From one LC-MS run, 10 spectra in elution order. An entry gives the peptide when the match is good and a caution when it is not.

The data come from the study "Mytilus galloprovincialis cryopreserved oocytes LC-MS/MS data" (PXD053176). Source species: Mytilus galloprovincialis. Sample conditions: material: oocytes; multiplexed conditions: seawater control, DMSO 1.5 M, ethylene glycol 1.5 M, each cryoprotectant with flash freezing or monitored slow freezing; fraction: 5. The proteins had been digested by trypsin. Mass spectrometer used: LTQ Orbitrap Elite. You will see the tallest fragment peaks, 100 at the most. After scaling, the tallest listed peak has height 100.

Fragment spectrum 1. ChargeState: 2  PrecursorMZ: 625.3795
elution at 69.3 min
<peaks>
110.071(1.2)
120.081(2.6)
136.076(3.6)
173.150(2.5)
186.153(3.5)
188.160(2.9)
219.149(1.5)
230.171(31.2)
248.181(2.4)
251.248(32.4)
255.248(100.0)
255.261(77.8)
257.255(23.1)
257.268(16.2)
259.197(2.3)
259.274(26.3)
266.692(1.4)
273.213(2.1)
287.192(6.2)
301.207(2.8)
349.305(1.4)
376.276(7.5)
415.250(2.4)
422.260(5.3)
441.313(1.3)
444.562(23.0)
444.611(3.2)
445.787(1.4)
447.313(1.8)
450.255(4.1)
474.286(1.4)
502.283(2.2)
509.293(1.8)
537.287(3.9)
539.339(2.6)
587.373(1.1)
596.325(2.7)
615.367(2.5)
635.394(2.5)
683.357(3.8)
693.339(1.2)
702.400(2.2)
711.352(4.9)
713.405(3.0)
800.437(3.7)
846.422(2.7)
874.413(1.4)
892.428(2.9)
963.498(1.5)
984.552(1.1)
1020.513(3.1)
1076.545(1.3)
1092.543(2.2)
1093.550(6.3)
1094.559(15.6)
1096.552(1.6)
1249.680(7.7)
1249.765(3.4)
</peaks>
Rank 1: (tmt)-ANSLSTAK(tmt)
Chance of being right: 85%
Next best: anything else, 15%
Calculated mass: 1248.7443 Da
Precursor mass error: +0.1 ppm
Share of listed intensity explained: 12%
Matched peaks:
376.276  y1
447.313  y2
635.394  y4
301.207  b1
415.250  b2
502.283  b3
615.367  b4
702.400  b5
273.213  a1
474.286  a3
587.373  a4
230.171  cleaved tag

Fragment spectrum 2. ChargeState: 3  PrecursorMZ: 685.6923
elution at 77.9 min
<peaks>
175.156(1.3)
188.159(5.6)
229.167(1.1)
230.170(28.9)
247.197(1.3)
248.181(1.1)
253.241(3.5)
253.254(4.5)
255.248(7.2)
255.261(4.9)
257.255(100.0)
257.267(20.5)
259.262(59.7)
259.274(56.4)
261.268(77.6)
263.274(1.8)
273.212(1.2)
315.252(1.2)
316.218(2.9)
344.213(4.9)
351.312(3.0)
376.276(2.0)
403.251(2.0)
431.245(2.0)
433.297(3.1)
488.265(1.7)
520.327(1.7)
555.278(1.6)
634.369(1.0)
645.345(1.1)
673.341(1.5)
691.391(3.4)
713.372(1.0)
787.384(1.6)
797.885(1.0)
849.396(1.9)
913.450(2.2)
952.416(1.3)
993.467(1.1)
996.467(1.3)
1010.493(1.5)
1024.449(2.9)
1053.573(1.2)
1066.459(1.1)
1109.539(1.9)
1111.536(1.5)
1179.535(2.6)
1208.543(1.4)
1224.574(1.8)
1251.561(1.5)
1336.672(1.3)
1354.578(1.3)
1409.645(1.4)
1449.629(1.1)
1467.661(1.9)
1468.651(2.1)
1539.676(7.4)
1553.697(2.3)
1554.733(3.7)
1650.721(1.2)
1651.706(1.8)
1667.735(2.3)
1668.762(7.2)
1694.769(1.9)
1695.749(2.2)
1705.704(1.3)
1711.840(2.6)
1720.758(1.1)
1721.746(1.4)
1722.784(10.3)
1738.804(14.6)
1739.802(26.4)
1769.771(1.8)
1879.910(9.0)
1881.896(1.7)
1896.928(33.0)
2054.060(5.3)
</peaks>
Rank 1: unknown

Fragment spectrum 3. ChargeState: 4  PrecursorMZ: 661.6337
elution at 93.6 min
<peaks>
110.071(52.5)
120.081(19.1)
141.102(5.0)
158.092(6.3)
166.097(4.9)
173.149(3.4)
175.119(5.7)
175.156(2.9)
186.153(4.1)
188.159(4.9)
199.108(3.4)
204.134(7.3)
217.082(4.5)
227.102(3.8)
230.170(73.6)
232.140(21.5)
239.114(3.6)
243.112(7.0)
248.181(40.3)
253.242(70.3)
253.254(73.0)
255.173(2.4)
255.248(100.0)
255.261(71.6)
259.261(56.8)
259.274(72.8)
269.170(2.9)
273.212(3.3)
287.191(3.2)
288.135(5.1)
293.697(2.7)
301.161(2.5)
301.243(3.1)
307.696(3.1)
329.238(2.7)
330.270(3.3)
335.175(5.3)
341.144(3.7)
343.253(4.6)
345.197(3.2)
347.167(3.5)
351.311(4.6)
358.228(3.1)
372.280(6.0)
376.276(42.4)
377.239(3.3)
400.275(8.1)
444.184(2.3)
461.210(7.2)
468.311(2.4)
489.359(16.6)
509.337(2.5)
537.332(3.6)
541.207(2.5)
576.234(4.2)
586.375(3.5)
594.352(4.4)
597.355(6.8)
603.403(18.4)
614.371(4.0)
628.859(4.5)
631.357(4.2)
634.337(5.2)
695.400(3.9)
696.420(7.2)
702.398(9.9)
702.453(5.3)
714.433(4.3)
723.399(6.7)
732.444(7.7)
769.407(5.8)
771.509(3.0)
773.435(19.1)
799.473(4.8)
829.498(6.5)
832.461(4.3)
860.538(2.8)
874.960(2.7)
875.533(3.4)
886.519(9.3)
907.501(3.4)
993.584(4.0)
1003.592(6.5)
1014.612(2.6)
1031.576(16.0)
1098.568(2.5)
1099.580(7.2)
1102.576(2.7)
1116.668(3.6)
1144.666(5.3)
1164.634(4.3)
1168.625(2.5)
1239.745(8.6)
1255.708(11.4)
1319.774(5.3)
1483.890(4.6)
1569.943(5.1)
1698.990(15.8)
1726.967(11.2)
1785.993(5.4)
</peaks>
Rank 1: (tmt)-VREVLGNK(tmt)ENESPENIK(tmt) selected as M+1
Chance of being right: 90%
Calculated mass: 2641.5008 Da
Share of listed intensity explained: 21%
Matched peaks:
376.276  y1
489.359  y2
603.403  y3
732.444  y4
829.498  y5
329.238  b1
614.371  b3
307.696  b3++
1483.890  b9
799.473  b10++
1726.967  b11
907.501  b12++
586.375  y3-NH3
293.697  y3-NH3++
714.433  y4-H2O
468.311  b2-NH3
597.355  b3-NH3
696.420  b4-NH3
301.243  a1
1698.990  a11
230.170  cleaved tag

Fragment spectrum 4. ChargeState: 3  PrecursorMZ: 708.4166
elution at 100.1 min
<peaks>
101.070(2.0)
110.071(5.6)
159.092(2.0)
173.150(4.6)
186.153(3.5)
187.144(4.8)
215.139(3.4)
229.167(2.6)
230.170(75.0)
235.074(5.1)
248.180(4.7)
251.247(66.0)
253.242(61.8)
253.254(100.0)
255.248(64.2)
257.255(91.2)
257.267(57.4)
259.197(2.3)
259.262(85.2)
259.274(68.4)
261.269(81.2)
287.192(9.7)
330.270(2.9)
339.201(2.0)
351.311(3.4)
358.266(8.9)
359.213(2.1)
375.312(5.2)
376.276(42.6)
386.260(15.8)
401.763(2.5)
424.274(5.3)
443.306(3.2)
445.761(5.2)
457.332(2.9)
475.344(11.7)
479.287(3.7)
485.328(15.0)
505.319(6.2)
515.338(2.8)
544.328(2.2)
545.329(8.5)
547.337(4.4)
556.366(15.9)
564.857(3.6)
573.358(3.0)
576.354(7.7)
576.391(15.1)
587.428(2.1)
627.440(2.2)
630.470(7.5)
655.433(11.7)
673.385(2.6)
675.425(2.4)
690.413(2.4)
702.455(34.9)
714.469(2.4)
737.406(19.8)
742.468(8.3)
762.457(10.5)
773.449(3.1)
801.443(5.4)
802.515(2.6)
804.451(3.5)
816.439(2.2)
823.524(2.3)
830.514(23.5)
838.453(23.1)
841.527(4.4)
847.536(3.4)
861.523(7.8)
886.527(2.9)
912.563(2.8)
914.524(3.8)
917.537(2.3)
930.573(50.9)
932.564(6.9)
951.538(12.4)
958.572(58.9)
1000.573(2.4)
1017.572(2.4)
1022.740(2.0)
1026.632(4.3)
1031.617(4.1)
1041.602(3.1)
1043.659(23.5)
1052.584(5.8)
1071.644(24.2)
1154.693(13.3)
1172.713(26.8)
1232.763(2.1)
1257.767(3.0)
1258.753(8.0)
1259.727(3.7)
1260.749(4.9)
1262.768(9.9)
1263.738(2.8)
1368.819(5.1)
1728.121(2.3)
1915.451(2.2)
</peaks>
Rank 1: (tmt)-EK(tmt)M(ox)SEIQAIIEK(tmt) selected as M+1
Chance of being right: 50%
Next best: anything else, 50%
Matched peaks:
376.276  y1
505.319  y2
802.515  y5
401.763  y5++
930.573  y6
1043.659  y7
1172.713  y8
1259.727  y9
359.213  b1
358.266  y1-H2O
714.469  y4-NH3
912.563  y6-H2O
1026.632  y7-NH3
1154.693  y8-H2O
101.070  Imm-Q
230.170  cleaved tag

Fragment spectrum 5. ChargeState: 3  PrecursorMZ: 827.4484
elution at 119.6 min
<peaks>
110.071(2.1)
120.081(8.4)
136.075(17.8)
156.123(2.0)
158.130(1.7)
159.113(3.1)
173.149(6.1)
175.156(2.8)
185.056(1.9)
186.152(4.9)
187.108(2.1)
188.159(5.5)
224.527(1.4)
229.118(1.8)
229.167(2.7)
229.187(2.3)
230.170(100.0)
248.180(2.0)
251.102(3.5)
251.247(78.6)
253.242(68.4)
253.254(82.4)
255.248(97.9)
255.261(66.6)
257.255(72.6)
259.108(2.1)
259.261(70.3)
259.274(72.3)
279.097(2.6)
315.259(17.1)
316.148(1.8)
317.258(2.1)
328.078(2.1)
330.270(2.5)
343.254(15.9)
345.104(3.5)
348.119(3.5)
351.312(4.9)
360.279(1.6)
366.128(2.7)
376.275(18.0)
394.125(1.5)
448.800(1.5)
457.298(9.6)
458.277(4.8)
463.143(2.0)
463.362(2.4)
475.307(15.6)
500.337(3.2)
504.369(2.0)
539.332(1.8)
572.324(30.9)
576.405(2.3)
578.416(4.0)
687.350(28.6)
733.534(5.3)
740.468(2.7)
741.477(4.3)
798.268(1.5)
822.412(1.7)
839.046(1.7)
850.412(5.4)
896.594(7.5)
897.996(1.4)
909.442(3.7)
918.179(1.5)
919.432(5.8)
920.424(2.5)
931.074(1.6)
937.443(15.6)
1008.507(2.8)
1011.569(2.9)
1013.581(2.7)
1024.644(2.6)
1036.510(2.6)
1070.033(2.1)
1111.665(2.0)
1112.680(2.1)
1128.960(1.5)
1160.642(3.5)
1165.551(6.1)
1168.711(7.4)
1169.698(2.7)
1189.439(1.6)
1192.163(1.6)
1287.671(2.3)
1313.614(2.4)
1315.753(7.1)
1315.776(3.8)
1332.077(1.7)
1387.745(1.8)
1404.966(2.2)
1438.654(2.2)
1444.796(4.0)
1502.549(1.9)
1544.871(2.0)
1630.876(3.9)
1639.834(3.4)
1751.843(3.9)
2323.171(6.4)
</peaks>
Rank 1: (tmt)-LNN(deam)DYSVEFGSQYK(tmt)K(tmt)
Chance of being right: 65%
Next best: (tmt)-LN(deam)NDYSVEFGSQYK(tmt)K(tmt), 35%
Matched peaks (top candidate):
376.275  y1
733.534  y2
896.594  y3
448.800  y3++
1024.644  y4
1168.711  y6
1315.776  y7
343.254  b1
457.298  b2
572.324  b3
687.350  b4
850.412  b5
937.443  b6
1036.510  b7
1165.551  b8
919.432  b6-H2O
920.424  b6-NH3
1438.654  b11-H2O
315.259  a1
822.412  a5
120.081  Imm-F
136.075  Imm-Y
230.170  cleaved tag

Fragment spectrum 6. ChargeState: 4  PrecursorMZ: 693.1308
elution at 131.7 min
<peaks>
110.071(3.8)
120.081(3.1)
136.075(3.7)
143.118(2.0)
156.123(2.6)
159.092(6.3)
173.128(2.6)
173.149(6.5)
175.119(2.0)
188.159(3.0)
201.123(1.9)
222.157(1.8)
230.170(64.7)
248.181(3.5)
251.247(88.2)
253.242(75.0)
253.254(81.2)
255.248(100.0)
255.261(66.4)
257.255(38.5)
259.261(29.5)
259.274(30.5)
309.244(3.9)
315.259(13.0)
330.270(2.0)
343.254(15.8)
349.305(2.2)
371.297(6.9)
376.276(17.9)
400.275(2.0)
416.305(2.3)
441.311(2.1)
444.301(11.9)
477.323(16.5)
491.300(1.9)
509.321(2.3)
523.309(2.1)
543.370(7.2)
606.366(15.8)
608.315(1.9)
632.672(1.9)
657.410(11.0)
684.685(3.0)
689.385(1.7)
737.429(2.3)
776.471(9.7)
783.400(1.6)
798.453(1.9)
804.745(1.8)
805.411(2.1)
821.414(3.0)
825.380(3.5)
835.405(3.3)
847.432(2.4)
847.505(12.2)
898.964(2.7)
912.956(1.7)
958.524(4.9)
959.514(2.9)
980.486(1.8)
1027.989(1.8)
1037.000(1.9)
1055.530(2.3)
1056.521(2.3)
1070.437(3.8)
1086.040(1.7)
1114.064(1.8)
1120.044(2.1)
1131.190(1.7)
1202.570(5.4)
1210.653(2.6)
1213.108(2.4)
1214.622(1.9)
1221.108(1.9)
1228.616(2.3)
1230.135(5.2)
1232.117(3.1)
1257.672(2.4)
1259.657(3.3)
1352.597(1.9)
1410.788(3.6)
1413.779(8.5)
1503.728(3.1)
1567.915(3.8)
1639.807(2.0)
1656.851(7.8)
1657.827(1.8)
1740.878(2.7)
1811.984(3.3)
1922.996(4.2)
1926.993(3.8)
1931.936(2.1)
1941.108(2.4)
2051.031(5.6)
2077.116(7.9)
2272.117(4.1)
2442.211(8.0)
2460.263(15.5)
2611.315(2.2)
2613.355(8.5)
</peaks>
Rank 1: unidentified

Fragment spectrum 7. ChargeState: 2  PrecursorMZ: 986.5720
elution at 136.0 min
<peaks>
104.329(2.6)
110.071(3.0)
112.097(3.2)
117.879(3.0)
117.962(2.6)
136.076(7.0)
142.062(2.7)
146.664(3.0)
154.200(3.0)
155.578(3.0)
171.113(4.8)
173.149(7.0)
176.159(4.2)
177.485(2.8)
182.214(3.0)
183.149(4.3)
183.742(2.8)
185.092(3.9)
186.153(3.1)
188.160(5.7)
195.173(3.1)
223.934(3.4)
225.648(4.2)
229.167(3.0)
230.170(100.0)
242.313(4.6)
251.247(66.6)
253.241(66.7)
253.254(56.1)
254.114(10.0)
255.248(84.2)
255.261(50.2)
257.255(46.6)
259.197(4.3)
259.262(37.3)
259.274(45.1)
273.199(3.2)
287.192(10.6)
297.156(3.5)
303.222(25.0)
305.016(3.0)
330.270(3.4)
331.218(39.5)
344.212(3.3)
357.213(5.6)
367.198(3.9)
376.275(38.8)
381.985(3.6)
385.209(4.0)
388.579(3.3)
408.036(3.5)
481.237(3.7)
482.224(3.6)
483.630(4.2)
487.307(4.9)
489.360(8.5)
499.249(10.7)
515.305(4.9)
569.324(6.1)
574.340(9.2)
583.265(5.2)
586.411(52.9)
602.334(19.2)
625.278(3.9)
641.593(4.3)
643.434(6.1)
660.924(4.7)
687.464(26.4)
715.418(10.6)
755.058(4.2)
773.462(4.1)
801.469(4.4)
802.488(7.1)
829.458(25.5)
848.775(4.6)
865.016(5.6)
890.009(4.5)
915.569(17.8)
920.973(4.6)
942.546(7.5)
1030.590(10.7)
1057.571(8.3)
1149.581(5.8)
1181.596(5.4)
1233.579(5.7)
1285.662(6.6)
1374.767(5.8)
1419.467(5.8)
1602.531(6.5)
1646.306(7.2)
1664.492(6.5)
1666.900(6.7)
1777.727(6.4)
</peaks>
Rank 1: (tmt)-TPSSININ(deam)LDTPIK(tmt)
Chance of being right: 99%
Calculated mass: 1971.1294 Da
Precursor mass error: +0.0 ppm
Share of listed intensity explained: 37%
Matched peaks:
376.275  y1
489.360  y2
586.411  y3
687.464  y4
802.488  y5
915.569  y6
1030.590  y7
331.218  b1
515.305  b3
602.334  b4
715.418  b5
829.458  b6
942.546  b7
1057.571  b8
303.222  a1
487.307  a3
574.340  a4
801.469  a6
385.209  int(PSSI)
499.249  int(PSSIN)
230.170  cleaved tag

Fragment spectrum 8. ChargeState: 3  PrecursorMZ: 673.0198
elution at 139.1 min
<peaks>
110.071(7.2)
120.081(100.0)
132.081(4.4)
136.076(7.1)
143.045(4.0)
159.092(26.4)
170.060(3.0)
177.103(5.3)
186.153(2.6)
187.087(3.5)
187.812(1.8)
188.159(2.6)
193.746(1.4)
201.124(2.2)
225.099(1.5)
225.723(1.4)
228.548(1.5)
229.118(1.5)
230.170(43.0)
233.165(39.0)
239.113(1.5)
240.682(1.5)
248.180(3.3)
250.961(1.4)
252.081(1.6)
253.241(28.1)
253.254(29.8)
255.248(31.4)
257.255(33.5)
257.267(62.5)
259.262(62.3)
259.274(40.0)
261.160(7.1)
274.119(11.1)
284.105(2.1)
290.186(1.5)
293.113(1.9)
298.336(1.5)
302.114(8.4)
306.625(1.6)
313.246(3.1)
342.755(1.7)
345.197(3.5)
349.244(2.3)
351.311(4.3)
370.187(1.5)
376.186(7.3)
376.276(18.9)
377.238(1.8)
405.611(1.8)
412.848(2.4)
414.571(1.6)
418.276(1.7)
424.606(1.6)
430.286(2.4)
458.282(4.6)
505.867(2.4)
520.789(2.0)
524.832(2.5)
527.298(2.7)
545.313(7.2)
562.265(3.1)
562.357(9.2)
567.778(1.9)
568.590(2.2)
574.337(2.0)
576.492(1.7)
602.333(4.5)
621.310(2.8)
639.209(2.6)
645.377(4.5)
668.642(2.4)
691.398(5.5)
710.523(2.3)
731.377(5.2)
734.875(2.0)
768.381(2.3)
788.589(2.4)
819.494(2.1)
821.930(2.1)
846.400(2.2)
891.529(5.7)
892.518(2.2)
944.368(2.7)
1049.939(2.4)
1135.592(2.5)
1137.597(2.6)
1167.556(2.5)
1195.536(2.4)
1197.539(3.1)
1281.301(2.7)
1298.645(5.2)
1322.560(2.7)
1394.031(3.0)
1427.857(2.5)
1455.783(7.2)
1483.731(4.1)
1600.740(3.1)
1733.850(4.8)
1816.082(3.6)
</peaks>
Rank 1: FLDWYEDK(tmt)EWK(tmt)
Chance of being right: 85%
Next best: anything else, 15%
Calculated mass: 2016.0399 Da
Precursor mass error: -1.1 ppm
Share of listed intensity explained: 36%
Matched peaks:
376.276  y1
562.357  y2
691.398  y3
524.832  y4++
1455.783  y7
261.160  b2
376.186  b3
562.265  b4
233.165  a2
602.333  int(EDK(tmt))
731.377  int(EDK(tmt)E)
120.081  Imm-F
136.076  Imm-Y
159.092  Imm-W
230.170  cleaved tag

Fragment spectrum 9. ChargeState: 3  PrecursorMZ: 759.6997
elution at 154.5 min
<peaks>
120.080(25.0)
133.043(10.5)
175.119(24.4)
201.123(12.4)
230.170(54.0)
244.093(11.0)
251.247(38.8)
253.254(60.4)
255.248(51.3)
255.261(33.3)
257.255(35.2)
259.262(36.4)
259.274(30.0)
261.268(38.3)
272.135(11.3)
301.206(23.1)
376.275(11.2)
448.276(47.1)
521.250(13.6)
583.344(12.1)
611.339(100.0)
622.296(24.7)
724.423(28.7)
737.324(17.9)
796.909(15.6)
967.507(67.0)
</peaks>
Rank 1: (tmt)-AFYLQDIC(cam)NSVDTTMNR
Chance of being right: 99%
Calculated mass: 2276.0768 Da
Precursor mass error: +0.2 ppm
Share of listed intensity explained: 56%
Matched peaks:
175.119  y1
521.250  y4
622.296  y5
737.324  y6
301.206  b1
448.276  b2
611.339  b3
724.423  b4
967.507  b6
272.135  y2-NH3
583.344  a3
244.093  int(QD)
120.080  Imm-F
133.043  Imm-C(cam)
230.170  cleaved tag

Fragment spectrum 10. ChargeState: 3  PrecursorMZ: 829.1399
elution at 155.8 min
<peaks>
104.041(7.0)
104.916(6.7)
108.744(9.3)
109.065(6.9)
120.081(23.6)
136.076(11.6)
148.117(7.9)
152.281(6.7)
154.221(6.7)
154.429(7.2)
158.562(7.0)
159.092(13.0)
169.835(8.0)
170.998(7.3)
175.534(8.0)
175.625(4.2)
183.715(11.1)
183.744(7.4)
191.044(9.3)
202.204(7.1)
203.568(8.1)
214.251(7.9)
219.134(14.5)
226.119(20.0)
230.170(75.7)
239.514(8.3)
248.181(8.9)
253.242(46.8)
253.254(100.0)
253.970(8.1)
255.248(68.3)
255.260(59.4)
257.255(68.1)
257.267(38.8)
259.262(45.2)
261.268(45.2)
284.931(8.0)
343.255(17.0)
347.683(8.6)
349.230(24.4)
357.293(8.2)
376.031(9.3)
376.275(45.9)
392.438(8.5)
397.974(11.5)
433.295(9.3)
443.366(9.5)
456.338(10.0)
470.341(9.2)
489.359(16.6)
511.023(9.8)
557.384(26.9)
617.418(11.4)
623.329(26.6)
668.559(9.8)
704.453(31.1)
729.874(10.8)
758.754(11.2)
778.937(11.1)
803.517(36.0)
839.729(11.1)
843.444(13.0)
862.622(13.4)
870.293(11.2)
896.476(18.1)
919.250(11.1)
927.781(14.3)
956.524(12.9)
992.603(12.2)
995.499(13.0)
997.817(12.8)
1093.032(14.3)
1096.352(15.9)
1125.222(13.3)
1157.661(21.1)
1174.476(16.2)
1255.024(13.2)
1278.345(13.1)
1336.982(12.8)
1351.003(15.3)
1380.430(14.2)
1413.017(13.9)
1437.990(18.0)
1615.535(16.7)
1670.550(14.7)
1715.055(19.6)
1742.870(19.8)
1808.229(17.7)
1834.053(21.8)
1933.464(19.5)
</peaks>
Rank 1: (tmt)-ITLFVN(deam)GQPQPLESNQIK(tmt)
Chance of being right: 60%
Next best: anything else, 40%
Matched peaks:
376.275  y1
489.359  y2
617.418  y3
1157.661  y8
343.255  b1
557.384  b3
704.453  b4
803.517  b5
120.081  Imm-F
230.170  cleaved tag